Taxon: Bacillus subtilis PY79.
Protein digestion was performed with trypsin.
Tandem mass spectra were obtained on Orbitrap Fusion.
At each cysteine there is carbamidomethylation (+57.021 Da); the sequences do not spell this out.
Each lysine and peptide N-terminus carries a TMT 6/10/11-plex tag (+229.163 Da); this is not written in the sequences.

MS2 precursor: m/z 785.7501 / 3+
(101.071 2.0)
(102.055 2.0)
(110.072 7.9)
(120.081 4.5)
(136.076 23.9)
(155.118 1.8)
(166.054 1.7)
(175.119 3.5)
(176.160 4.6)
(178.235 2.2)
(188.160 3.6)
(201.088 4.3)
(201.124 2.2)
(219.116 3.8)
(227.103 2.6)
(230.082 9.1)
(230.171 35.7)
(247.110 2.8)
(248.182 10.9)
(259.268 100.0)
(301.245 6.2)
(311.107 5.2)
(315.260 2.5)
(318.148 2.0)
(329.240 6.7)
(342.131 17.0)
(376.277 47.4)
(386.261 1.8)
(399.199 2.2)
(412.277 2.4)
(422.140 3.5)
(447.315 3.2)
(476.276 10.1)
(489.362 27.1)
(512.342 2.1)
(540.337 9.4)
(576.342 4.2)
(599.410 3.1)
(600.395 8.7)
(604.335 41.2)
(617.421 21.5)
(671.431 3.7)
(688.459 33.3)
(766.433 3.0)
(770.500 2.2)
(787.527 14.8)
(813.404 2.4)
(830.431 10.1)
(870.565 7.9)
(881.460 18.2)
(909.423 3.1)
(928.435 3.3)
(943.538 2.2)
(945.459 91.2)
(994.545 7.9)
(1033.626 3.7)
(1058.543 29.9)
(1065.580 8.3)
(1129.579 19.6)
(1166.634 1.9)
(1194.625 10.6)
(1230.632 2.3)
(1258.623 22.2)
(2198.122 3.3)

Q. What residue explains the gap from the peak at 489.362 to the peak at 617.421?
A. Here the gap is 128.059, a match for glutamine (Q) with its residue mass of 128.059.

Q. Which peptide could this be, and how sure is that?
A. VM[Oxidation]QPEDLAEYM[Oxidation]VAQLK (confidence 99%)

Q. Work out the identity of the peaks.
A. [(101.071, "Imm-Q"), (102.055, "Imm-E"), (136.076, "Imm-Y"), (201.088, "internal-AE"), (219.116, "internal-M[Oxidation]V-CO"), (227.103, "internal-PE"), (230.171, "whole tag"), (247.110, "internal-M[Oxidation]V"), (301.245, "a1"), (311.107, "internal-YM[Oxidation]"), (318.148, "internal-M[Oxidation]VA"), (329.240, "b1"), (342.131, "internal-PED"), (376.277, "y1"), (412.277, "b2-CH4SO"), (476.276, "b2"), (489.362, "y2"), (540.337, "b3-CH4SO"), (576.342, "a3"), (599.410, "y3-H2O"), (600.395, "y3-NH3"), (604.335, "b3"), (617.421, "y3"), (671.431, "y4-NH3"), (688.459, "y4"), (766.433, "b5-CH4SO"), (770.500, "y5-NH3"), (787.527, "y5"), (813.404, "b5-NH3"), (830.431, "b5"), (870.565, "y6-CH4SO"), (881.460, "b6-CH4SO"), (928.435, "b6-NH3"), (945.459, "b6"), (994.545, "b7-CH4SO"), (1033.626, "y7-CH4SO"), (1058.543, "b7"), (1065.580, "b8-CH4SO"), (1129.579, "b8"), (1194.625, "b9-CH4SO"), (1230.632, "a9"), (1258.623, "b9")]

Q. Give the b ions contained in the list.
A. b1, b2, b3, b5, b6, b7, b8 and b9.

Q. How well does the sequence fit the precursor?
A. m/z calculated: 785.7495. Resulting error: +0.7 ppm.

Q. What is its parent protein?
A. Uncharacterized oxidoreductase YoxD (yoxD, P14802), residues 206 to 221.

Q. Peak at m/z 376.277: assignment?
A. For m/z 376.277, the assignment is y1: the last residue (K), charge 1+.